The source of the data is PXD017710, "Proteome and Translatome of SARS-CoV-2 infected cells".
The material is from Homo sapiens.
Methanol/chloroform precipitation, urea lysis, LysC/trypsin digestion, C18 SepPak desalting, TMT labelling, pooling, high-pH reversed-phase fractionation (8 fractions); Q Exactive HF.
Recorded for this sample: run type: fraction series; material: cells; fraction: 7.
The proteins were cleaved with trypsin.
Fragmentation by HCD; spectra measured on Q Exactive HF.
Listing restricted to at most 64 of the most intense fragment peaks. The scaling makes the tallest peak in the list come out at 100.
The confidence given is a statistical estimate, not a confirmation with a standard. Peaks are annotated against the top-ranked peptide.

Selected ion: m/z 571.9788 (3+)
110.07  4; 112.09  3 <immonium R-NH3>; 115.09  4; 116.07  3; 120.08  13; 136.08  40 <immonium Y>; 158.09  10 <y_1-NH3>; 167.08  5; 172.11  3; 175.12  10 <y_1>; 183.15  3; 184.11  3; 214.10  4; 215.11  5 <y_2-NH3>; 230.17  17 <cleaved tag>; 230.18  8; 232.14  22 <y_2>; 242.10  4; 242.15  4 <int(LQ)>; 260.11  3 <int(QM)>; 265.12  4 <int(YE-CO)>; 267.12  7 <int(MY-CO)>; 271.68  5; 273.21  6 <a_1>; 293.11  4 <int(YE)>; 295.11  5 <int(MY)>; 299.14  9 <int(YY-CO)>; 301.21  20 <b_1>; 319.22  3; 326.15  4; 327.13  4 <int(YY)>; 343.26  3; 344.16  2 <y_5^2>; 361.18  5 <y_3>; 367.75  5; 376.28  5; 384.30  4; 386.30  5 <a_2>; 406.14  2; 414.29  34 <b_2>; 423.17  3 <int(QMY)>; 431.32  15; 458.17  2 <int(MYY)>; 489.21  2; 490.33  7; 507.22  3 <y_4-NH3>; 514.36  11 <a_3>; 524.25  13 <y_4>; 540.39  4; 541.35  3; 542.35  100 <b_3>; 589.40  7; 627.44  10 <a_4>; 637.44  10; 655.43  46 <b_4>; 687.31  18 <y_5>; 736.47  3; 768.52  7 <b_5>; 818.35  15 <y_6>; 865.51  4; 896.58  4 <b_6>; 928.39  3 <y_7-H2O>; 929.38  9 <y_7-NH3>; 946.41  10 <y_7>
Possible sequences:
1) [TMT6plex]-ALQLLQMYYEGR - 99%
PTMs: a TMT 6/10/11-plex tag on the N-terminus
Molecular formula: C75[13C]4H125N18[15N]O21S
Monoisotopic mass: 1712.9123 Da
Mass error: +1.3 ppm
Cleavages seen: 11 of 11
Protein's organism: Homo sapiens
Measured neutral mass: 1712.915 Da
Residues the ladder does not order: none